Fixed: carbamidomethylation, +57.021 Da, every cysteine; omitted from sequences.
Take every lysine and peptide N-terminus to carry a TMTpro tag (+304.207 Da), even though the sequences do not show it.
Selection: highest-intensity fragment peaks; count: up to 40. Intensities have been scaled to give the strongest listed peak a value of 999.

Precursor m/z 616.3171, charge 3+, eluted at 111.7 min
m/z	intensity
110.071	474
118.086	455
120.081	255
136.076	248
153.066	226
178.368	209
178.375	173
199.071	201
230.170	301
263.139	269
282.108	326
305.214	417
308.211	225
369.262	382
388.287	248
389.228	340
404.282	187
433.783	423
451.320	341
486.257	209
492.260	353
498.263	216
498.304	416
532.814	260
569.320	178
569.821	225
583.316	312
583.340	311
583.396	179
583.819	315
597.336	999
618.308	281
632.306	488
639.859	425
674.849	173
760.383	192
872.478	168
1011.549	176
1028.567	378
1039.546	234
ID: VGS(+79.97)LDNVGHLPAGGAV
Estimated confidence: high, 90%
Elemental formula: C71[13C]7H129N20[15N]2O27P; Precursor mass error: -0.9 ppm; Protein: Microtubule-associated protein 4 (Map4, P27546)
Assignments: imm. H = 110.071, y1 = 118.086, cleaved tag = 305.214, b1 = 404.282, b9-H3PO4^2 = 583.316, b9-H3PO4^2 M+1 = 583.819, b9^2 = 632.306, b10-H3PO4^2 = 639.859, b6-H3PO4 = 872.478, b8-H3PO4 = 1028.567

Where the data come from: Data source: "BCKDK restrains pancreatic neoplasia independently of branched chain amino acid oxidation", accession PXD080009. Biological source: Mus musculus. Proteins were digested with trypsin. Peptides were fragmented with HCD and the spectra were recorded on Orbitrap Fusion Lumos.